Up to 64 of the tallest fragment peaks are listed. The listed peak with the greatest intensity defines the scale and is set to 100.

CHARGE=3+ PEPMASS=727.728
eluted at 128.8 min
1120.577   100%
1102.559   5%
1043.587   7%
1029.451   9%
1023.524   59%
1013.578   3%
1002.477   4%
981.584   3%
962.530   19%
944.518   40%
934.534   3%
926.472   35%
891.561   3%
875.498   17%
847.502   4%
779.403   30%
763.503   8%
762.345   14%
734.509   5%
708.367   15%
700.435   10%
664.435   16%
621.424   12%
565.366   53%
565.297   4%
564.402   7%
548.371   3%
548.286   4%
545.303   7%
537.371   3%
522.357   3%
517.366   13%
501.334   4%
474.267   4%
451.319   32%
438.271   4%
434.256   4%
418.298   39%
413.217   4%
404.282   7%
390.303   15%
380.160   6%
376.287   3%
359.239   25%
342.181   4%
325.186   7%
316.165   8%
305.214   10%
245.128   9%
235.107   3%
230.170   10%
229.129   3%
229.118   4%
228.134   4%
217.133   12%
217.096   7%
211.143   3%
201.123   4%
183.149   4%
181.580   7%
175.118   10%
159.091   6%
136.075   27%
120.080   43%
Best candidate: (tmtpro)-IFYFSVPPFAYADIAR [99%]
Mods: a TMTpro tag on the N-terminus
Calculated monoisotopic mass: 2180.1631 Da
Matched intensity: 75%
Bonds covered: 13 of 15
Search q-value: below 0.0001
Protein: GDH/6PGL endoplasmic bifunctional protein (H6pd, Q8CFX1)
Organism: Mus musculus
Order not shown by the fragments: Y3-F4, I14-A15
Assigned peaks: 175.118 -> y1+; 359.239 -> y3+; 474.267 -> y4+; 545.303 -> y5+; 708.367 -> y6+; 779.403 -> y7+; 926.472 -> y8+; 1023.524 -> y9+; 1120.577 -> y10+; 418.298 -> b1+; 565.366 -> b2+; 875.498 -> b4+; 962.530 -> b5+; 229.129 -> y2-NH3+; 1102.559 -> y10-H2O+; 944.518 -> b5-H2O+; 1043.587 -> b6-H2O+; 390.303 -> a1+; 537.371 -> a2+; 700.435 -> a3+; 847.502 -> a4+; 934.534 -> a5+; 201.123 -> int. DI-CO; 217.096 -> int. FS-H2O; 217.133 -> int. PF-CO; 229.118 -> int. DI; 235.107 -> int. FS; 245.128 -> int. PF; 316.165 -> int. PFA; 342.181 -> int. PPF; 413.217 -> int. PPFA; 120.080 -> F immonium; 136.075 -> Y immonium; 305.214 -> tag ion
Likely also present: (tmtpro)-VIFVQGGGSGQFSAVPLNLIGLK(tmtpro) (4+, m/z 728.18): 451.319 -> y1+; 517.366 -> b2+; 564.402 -> y2+; 621.424 -> y3+; 664.435 -> b3+; 734.509 -> y4+; 763.503 -> b4+; 891.561 -> b5+

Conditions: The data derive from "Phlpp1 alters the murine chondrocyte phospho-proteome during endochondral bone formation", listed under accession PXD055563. Sample: Mus musculus. The protease used was trypsin. Acquisition was done on Orbitrap Fusion Lumos.